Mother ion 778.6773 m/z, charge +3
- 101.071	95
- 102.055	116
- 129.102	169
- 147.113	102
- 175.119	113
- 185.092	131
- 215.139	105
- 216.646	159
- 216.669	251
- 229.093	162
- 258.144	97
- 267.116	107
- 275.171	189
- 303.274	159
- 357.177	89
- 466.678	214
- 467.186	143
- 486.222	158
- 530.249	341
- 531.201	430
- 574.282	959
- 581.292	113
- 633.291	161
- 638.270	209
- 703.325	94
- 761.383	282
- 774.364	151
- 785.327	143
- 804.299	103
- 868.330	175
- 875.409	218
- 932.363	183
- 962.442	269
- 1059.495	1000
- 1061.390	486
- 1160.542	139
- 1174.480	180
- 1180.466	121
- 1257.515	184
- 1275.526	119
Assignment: M[Oxidation]EFHDQQELTPSTAEPSDQK
Match probability: 98%
Modifications: oxidation on M1
Mass error: -0.7 ppm
Intensity explained: 76%
Bond coverage: 12 of 19
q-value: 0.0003
Protein match: Microtubule-associated protein 2 (MAP2, P11137)
Location: 159-178
Protein's organism: Homo sapiens
Observed mass: 2333.010 Da
Peaks accounted for:
mz,ion
1059.495,y10
574.282,y5
1061.390,b8
531.201,b8^2
530.249,y10^2
962.442,y9
875.409,y8
466.678,b7^2
638.270,b10^2
275.171,y2
1257.515,b10-H2O
932.363,b7
1174.480,b9
129.102,y1-H2O
486.222,internal PSTAE
774.364,y7
1160.542,y11
185.092,internal PS
1275.526,b10
102.055,immonium E
215.139,internal LT
804.299,b6
147.113,y1
258.144,y2-NH3
101.071,immonium Q
703.325,y6
357.177,internal PSTA

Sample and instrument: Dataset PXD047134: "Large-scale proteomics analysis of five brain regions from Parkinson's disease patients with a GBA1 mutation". Material from Homo sapiens was analysed. Sample details: material: brain tissue; clinical group: idiopathic Parkinson's disease. The protease here was trypsin. Fragmentation by HCD; spectra measured on Q Exactive HF.